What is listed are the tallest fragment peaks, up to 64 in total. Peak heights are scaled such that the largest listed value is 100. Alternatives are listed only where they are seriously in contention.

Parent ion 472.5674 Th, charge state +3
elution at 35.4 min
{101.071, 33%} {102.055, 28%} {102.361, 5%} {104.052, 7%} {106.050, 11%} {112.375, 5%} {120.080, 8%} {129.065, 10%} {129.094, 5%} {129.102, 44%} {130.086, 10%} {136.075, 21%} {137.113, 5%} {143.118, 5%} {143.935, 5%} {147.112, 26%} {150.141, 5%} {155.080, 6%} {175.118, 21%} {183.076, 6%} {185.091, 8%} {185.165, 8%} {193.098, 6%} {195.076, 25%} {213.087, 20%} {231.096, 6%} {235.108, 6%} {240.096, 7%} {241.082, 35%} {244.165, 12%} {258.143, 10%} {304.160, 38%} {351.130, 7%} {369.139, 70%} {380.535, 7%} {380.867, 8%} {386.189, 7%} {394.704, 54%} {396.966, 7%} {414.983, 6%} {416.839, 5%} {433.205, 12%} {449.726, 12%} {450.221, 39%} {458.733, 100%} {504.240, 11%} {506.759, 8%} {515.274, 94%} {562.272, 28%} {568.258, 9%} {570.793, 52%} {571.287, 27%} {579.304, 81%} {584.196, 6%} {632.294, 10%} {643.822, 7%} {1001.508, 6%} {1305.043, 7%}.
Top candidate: EEQLQRQAEER, secure, 99%
PTMs: none
Molecular formula: C56H94N20O23
Theoretical neutral mass: 1414.6801 Da
Precursor error: +0.2 ppm
Bond coverage: 10 of 10
Measured neutral mass: 1414.680 Da
What each peak is: 175.118 is y1, 304.160 is y2, 433.205 is y3, 504.240 is y4, 632.294 is y5, 394.704 is y6++, 458.733 is y7++, 515.274 is y8++, 579.304 is y9++, 643.822 is y10++, 386.189 is y6-NH3++, 449.726 is y7-H2O++, 450.221 is y7-NH3++, 506.759 is y8-NH3++, 570.793 is y9-NH3++, 241.082 is b2-H2O, 369.139 is b3-H2O, 102.055 is a1, 231.096 is a2, 101.071 is Q immonium

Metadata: The sample derives from Homo sapiens. Recorded for this sample: material: colorectal tissue, microdissected cells (FFPE); clinical group: normal mucosa. For digestion, trypsin was used. MS/MS fragmentation: HCD.